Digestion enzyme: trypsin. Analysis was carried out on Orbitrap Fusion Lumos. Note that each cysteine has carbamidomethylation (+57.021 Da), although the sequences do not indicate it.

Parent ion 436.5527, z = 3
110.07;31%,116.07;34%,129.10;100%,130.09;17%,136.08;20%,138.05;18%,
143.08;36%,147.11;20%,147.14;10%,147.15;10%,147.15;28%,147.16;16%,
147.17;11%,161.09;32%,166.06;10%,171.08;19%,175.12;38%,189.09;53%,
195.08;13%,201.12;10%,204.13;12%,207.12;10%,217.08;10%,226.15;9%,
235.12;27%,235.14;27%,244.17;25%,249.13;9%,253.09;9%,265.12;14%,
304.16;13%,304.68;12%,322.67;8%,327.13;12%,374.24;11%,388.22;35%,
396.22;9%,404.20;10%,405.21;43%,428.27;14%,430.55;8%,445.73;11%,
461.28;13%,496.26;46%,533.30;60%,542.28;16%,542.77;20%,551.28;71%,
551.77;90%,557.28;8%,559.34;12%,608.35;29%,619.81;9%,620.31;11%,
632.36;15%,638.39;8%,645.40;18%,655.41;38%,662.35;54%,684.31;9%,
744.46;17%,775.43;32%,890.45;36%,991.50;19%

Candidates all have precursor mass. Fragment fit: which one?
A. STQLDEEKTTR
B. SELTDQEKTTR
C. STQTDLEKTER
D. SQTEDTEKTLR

Answer: C

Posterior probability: 0.99
Fragment matches:
175.12 y(1) +R
304.16 y(2) +E
405.21 y(3) +T
533.30 y(4) +K
662.35 y(5) +E
775.43 y(6) +L
388.22 y(6)^2+
890.45 y(7) +D
445.73 y(7)^2+
991.50 y(8) +T
496.26 y(8)^2+
189.09 b(2) +ST
322.67 y(5)-H2O^2+
551.28 y(9)-H2O^2+
551.77 y(9)-NH3^2+
171.08 b(2)-H2O
161.09 a(2)
430.55 prec-H2O^3+
217.08 TD internal